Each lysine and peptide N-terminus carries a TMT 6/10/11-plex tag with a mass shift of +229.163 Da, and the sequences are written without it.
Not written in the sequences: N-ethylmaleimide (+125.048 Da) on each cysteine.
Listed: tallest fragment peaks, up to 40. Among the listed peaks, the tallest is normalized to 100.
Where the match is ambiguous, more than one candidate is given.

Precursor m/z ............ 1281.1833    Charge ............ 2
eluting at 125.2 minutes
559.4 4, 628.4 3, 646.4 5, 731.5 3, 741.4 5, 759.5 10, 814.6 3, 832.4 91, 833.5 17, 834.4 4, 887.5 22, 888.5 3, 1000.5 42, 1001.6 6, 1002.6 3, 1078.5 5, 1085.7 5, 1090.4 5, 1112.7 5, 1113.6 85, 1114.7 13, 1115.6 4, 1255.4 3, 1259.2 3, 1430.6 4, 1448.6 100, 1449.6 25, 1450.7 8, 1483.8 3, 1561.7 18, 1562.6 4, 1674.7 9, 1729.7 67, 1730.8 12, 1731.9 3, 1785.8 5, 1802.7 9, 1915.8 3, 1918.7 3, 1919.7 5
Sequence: DLTSIQLLPSGEMDPNFISVR [90%]
Modifications: only the fixed ones
Elemental formula: C110[13C]4H186N27[15N]O36S
Calculated monoisotopic mass: 2560.3410 Da
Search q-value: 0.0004
Protein: Rab3 GTPase-activating protein non-catalytic subunit (Rab3gap2, Q8BMG7)
Residues: 1171-1191
Taxon: Mus musculus
Residues the ladder does not order: D1-T3, P9-E12, M13-D14, P15-R21
Assigned peaks:
1448.6	y13
832.4	y7
1113.6	b8
1729.7	b14
1000.5	b7
1449.6	y13 isotope
887.5	b6
1561.7	y14
833.5	y7 isotope
1114.7	b8 isotope
1730.8	b14 isotope
759.5	b5
1802.7	y16
1674.7	y15
1001.6	b7 isotope
1078.5	y9
646.4	b4
1785.8	y16-NH3
1085.7	a8
741.4	b5-H2O
1430.6	y13-H2O
1562.6	y14 isotope
559.4	b3
731.5	a5
1915.8	y17
1483.8	b12
814.6	y7-H2O
888.5	b6 isotope
628.4	b4-H2O

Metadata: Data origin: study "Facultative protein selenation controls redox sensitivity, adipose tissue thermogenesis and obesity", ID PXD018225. organism=Mus musculus. The sample was digested using trypsin. These are CID spectra acquired on LTQ Orbitrap Velos. Low-resolution MS/MS; allow 0.5 m/z on fragment masses.